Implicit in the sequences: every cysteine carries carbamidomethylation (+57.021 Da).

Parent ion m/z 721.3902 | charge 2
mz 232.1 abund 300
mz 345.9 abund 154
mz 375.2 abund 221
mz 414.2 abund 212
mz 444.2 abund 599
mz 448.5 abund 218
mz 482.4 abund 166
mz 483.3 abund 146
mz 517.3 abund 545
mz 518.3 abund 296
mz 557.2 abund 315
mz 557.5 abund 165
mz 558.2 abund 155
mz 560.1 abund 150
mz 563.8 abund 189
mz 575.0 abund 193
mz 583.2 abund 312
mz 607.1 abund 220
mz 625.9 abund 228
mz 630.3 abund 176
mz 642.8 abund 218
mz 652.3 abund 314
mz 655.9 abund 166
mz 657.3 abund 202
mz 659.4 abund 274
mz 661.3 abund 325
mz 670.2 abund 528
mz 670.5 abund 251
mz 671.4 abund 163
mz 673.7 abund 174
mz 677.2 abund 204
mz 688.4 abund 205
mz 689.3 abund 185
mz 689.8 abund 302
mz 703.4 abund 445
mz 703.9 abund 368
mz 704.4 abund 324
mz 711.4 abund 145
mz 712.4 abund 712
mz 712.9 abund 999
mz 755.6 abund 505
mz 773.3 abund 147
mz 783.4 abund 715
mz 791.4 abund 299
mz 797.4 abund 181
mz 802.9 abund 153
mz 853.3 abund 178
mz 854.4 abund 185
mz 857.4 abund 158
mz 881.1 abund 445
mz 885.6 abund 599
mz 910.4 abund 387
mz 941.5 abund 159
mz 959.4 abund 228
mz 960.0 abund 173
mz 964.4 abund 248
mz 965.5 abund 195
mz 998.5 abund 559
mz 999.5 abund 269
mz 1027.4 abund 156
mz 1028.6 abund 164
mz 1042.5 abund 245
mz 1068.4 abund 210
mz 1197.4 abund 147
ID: LYHSSALLLPDGR
Confidence in the match: 99%
Other possibilities: none
PTMs: none; Elemental formula: C65H104N18O19; Precursor error: -4.6 ppm; Precursor neutral mass: 1440.766 Da
Fragment ions:
mz,ion
232.1,y2
414.2,b3
444.2,y4
557.2,y5
560.1,a5
583.2,y11^2
659.4,b6
670.2,y6
712.4,prec-18^2
783.4,y7
854.4,y8
885.6,b8
941.5,y9
998.5,b9
999.5,b9 isotope
1028.6,y10

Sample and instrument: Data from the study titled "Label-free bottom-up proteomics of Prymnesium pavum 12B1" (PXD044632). The sample was taken from Prymnesium parvum. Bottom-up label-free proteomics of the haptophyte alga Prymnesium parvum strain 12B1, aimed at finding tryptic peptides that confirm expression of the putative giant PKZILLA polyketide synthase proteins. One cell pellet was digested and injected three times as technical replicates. Conditions of this sample: strain: 12B1; material: lyophilized cell pellet; extract: tryptic peptides (urea/SDS lysate). The proteins were cleaved with trypsin. Instrument: Orbitrap Fusion, CID. Fragments were measured at unit resolution, so match them within 0.5 m/z.